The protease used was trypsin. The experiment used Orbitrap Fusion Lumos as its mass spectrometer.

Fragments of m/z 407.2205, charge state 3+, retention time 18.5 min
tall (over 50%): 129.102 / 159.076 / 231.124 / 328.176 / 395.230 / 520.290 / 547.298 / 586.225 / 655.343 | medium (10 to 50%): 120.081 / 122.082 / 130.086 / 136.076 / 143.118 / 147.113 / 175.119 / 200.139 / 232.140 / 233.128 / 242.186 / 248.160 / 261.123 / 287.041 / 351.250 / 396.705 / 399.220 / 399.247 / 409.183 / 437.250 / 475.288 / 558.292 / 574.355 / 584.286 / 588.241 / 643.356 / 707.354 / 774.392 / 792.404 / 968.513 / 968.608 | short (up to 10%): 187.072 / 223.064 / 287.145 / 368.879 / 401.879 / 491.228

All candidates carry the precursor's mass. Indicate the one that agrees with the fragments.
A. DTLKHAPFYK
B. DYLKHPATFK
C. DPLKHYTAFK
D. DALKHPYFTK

Final answer: D, DALKHPYFTK. b and y ions matched in the spectrum: 1 for A, 2 for B, 1 for C and 9 for D.

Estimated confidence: firm, 99%
Fragment assignments:
m/z 120.081: F immonium
m/z 129.102: y1-H2O
m/z 130.086: y1-NH3
m/z 136.076: Y immonium
m/z 147.113: y1
m/z 159.076: a2
m/z 187.072: b2
m/z 248.160: y2
m/z 328.176: y5++
m/z 368.879: y9+++
m/z 395.230: y3
m/z 396.705: y6++
m/z 547.298: b5-H2O
m/z 558.292: y4
m/z 655.343: y5
m/z 774.392: y6-H2O
m/z 792.404: y6